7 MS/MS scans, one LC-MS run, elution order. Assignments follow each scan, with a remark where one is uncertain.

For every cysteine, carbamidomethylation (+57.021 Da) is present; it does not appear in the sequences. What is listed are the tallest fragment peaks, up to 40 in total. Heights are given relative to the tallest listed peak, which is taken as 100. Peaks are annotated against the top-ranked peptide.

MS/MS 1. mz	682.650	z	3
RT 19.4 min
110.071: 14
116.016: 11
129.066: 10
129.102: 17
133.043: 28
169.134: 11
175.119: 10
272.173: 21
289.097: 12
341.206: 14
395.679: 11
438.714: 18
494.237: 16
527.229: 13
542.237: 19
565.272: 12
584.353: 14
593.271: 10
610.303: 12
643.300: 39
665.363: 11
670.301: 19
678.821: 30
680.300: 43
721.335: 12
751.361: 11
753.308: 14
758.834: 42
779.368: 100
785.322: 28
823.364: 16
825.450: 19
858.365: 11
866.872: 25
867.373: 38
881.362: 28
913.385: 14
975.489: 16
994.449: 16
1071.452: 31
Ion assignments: {"y1 +R": 175.119, "y4 +GM[+15.9949]Y": 542.237, "y5 +Q": 670.301, "y6 +D": 785.322, "y7 +Q": 913.385, "y9 +GT": 1071.452, "b5": 494.237, "b6 +A": 565.272, "b7 +D": 680.300, "b8 +V": 779.368, "b9++ +P": 438.714, "b10 +V": 975.489, "y9-H2O++": 527.229, "H immonium": 110.071}
Putative peptide: DAVHAADVPVGTQDQGM[+15.9949]YR
Conf.: 0.99
Formula: C85H132N26O31S
Bond coverage: 11 of 18
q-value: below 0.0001
Probable co-eluting peptide: KWDYCQISECAGENCGSPPSKPR [z=4] - y2 272.173, y5 584.353, b4 593.271, b5 753.308, b6 881.362, b7 994.449

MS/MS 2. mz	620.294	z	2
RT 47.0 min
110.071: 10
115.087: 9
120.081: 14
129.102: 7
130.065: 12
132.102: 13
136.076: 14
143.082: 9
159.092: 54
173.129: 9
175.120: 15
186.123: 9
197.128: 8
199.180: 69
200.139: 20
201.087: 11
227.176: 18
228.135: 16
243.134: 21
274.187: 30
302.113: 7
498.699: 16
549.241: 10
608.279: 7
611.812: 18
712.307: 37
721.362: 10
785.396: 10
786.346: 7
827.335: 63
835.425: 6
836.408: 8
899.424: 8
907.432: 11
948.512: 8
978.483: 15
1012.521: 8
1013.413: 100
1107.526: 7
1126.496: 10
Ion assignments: {"y1 +R": 175.120, "y2 +V": 274.187, "y4 +CD": 549.241, "y5 +Y": 712.307, "y6 +D": 827.335, "y7 +W": 1013.413, "y8 +L": 1126.496, "b2 +LL": 227.176, "y7-NH3++": 498.699, "a2": 199.180, "int WD": 302.113, "Y immonium": 136.076, "W immonium": 159.092}
Putative peptide: LLWDYCDVR
Conf.: 0.99
Formula: C56H82N14O16S
Bond coverage: 7 of 8
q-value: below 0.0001

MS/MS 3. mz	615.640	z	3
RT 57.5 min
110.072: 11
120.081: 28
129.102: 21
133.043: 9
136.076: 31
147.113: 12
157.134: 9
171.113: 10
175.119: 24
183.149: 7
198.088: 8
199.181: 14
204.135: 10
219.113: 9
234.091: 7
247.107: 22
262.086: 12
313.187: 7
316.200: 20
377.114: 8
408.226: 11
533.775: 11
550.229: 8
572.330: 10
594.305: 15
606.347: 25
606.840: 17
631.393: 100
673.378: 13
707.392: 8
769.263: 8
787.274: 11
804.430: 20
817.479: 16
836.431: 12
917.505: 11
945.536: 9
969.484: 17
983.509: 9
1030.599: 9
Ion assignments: {"y1 +R": 175.119, "y5": 631.393, "y5++": 316.200, "b2 +TC": 262.086, "b7": 787.274, "b7-H2O": 769.263, "a2": 234.091, "p-CH4SO+++": 594.305, "int GL": 171.113, "F immonium": 120.081, "C(cam) immonium": 133.043, "Y immonium": 136.076}
Putative peptide: TCYM[+15.9949]SAGLQSVPIVFR
Conf.: 0.90
Formula: C81H129N21O24S2
Bond coverage: 4 of 15
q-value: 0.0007
Probable co-eluting peptide: QALINMGEILK [z=2] - y1 147.113, b3 313.187, y7 804.430, y8 917.505, y9 1030.599

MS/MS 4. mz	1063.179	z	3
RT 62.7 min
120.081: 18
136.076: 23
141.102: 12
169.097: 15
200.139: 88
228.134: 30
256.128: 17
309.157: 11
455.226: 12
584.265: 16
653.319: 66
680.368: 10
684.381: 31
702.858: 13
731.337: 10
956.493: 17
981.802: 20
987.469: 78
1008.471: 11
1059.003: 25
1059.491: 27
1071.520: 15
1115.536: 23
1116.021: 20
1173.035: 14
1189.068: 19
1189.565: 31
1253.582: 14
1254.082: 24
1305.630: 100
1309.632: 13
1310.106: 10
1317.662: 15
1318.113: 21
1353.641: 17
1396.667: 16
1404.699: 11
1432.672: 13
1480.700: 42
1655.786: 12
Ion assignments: {"y8": 684.381, "y11 +SGQ": 956.493, "y12 +D": 1071.520, "y14 +PH": 1305.630, "y14++": 653.319, "y15 +V": 1404.699, "y15++": 702.858, "y20++": 1008.471, "y22++ +LT": 1115.536, "y23++ +F": 1189.068, "y24++ +E": 1253.582, "y27++ +SAQ": 1396.667, "y29++ +PA": 1480.700, "y29+++": 987.469, "b2 +NL": 228.134, "b19++": 1059.003, "a2": 200.139, "int PA-CO": 141.102, "int PA": 169.097, "int PAS": 256.128, "int PASAQ": 455.226, "int PASAQE": 584.265, "F immonium": 120.081, "Y immonium": 136.076, "y23++ iso1": 1189.565, "y24++ iso1": 1254.082}
Putative peptide: NLPASAQEFLTDEGYFVPHDSGQPAGGAVGR
Conf.: 0.90
Formula: C140H207N39O47
Bond coverage: 11 of 30
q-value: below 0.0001

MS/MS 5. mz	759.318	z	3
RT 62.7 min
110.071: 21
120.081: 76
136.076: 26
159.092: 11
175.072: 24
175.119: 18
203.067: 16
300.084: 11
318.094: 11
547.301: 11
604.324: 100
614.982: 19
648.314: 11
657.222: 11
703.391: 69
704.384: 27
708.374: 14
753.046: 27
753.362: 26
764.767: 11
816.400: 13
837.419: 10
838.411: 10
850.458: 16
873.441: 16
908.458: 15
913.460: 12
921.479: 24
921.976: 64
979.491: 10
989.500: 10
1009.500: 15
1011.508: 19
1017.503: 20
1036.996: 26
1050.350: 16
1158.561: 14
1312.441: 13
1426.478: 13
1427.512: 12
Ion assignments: {"y1 +R": 175.119, "y4 +CLV": 547.301, "y5 +G": 604.324, "y6 +V": 703.391, "y7 +F": 850.458, "b9": 1050.350, "b11 +FD": 1312.441, "b12 +N": 1426.478, "int SD-CO": 175.072, "int SD": 203.067, "H immonium": 110.071, "F immonium": 120.081, "Y immonium": 136.076}
Putative peptide: YSDEHGDMDFDNFVGCLVR
Conf.: 0.90
Formula: C97H138N26O34S2
Bond coverage: 7 of 18
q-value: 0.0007

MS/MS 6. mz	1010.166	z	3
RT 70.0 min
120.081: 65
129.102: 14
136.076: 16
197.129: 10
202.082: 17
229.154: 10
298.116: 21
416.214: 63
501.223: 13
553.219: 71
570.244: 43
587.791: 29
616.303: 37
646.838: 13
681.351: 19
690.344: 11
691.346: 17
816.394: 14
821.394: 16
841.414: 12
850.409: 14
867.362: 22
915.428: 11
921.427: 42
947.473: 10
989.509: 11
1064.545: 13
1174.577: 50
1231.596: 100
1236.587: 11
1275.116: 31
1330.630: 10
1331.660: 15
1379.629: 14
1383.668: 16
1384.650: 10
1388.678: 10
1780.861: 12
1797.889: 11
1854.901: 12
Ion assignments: {"y4": 416.214, "y6 +FQ": 691.346, "y8 +TE": 921.427, "y11 +PGV": 1174.577, "y11++": 587.791, "y12 +G": 1231.596, "y12++": 616.303, "b13": 1236.587, "b14 +F": 1383.668, "b18": 1797.889, "b19 +G": 1854.901, "y1-H2O": 129.102, "int PV": 197.129, "F immonium": 120.081}
Putative peptide: DGFPVVLGHEGAGFVESVGPGVTEFQPGDK
Conf.: 0.60

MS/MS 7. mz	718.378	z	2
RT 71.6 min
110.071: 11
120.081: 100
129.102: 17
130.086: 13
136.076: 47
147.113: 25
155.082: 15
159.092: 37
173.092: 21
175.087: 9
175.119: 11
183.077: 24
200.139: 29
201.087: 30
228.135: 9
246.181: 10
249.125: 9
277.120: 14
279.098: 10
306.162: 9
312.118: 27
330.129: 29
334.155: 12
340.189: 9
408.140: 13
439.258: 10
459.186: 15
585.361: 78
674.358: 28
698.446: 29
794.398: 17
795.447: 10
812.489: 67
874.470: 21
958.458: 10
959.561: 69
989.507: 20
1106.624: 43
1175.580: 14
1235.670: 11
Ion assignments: {"y1 +K": 147.113, "y2 +V": 246.181, "y5 +PEL": 585.361, "y6 +L": 698.446, "y7 +N": 812.489, "y8 +F": 959.561, "y9 +F": 1106.624, "y10 +E": 1235.670, "b2 +EA": 201.087, "b3 +E": 330.129, "y1-H2O": 129.102, "y1-NH3": 130.086, "b2-H2O": 183.077, "b3-H2O": 312.118, "b4-H2O": 459.186, "a2": 173.092, "int NL-CO": 200.139, "int NL": 228.135, "int EF-CO": 249.125, "int EF": 277.120, "int LPE": 340.189, "int PELV": 439.258, "F immonium": 120.081}
Putative peptide: EAEFFNLPELVK
Conf.: 0.99
Formula: C68H102N14O20
Bond coverage: 8 of 11
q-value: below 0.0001
Source protein: Putative BTB/POZ domain-containing protein KCTD8-like (F2P81_007704, A0A2U9C9G4)
Probable co-eluting peptide: FWETDPSIWDSINNTGLR [z=3] - y1 175.119, b2 334.155, y6 674.358, y8 874.470, y9 989.507, y10 1175.580

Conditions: Species of origin: Scophthalmus maximus. Sample conditions: material: liver lipid droplets; time: 48 hours post-injection; treatment: PBS injection (control). Proteolysis was carried out with trypsin. These are HCD spectra acquired on Q Exactive HF.